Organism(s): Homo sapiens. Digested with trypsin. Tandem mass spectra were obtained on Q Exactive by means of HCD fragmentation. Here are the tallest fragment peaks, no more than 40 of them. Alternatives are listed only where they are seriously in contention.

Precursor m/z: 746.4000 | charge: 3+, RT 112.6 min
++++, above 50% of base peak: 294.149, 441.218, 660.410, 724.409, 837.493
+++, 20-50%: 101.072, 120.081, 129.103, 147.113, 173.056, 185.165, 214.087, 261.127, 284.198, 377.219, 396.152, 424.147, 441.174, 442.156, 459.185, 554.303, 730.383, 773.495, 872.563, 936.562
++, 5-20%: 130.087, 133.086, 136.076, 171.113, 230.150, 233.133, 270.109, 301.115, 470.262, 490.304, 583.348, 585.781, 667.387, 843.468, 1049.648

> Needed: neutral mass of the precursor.
M = (m/z − 1.00728) × 3 = 2236.178 Da.

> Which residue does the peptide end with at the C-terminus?
Lysine, symbol K.

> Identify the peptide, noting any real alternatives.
{"GDQGTPTTGLLM(+15.99)IVLGLIFM(+15.99)K": "99%"}

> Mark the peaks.
101.072,imm Q
120.081,imm F
129.103,y1-18
130.087,y1-17
147.113,y1
171.113,GL internal
173.056,b2
230.150,y2-64
233.133,LM(+15.99)-28 internal
261.127,LM(+15.99) internal
284.198,GLL internal
294.149,y2
301.115,b3
377.219,y3-64
441.174,b5-18
441.218,y3
442.156,b5-17
459.185,b5
470.262,PTTGL internal
490.304,y4-64
554.303,y4
583.348,PTTGLL internal
660.410,y6-64
667.387,y5
724.409,y6
773.495,y7-64
837.493,y7
872.563,y8-64
936.562,y8
1049.648,y9

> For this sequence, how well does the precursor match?
Referenced to the computed m/z of 746.4022, the error is -2.9 ppm.

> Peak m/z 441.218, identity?
For m/z 441.218, the assignment is y3: the last 3 residues (FMK), charge 1+.

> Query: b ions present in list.
b2, b3 and b5.

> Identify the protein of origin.
Non-structural maintenance of chromosomes element 3 homolog (NSMCE3, Q96MG7), residues 169 to 189.